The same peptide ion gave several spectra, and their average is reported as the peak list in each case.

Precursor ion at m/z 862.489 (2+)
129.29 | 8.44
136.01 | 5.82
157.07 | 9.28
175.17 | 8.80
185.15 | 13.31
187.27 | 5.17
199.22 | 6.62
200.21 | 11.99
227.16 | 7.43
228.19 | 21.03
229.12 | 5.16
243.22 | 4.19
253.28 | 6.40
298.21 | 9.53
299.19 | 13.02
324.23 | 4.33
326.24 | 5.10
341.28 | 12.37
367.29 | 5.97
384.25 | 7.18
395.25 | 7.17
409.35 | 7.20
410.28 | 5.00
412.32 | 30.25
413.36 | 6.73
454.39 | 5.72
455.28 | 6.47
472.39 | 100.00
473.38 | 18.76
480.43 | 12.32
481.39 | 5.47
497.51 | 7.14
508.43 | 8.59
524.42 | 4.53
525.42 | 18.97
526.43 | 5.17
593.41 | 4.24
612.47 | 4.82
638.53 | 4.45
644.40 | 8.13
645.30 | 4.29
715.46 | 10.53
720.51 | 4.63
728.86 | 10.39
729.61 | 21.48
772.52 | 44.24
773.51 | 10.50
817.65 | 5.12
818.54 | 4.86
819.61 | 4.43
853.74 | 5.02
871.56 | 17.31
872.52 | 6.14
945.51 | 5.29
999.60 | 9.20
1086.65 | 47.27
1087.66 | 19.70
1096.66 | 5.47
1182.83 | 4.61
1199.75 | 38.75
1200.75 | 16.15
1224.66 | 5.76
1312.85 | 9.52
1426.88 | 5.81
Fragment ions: {"157.07": "a2 or y1-18", "175.17": "y1", "185.15": "b2", "298.21": "b3", "384.25": "a4", "395.25": "b4-17", "412.32": "b4", "413.36": "b4 iso1", "454.39": "y4-18", "455.28": "y4-17", "472.39": "y4", "473.38": "y4 iso1", "497.51": "a5", "508.43": "b5-17", "525.42": "b5", "526.43": "b5 iso1", "638.53": "b6", "644.40": "y6", "645.30": "y6 iso1", "715.46": "y7", "772.52": "y8", "773.51": "y8 iso1", "871.56": "y9", "872.52": "y9 iso1", "999.60": "y10", "1086.65": "y11", "1087.66": "y11 iso1", "1182.83": "y12-17", "1199.75": "y12", "1200.75": "y12 iso1", "1312.85": "y13", "1426.88": "y14"}
Interpretation: IALNIISQVGAGDPSLR
Reliability: firm
Intensity explained: 68%
Bond coverage: 12 of 16
Order taken from the database: I1-A2, G12-D13, P14-L16

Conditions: The material is from Zea mays. Fragmented by HCD. Fragments were measured at unit resolution, so match them within 0.5 m/z.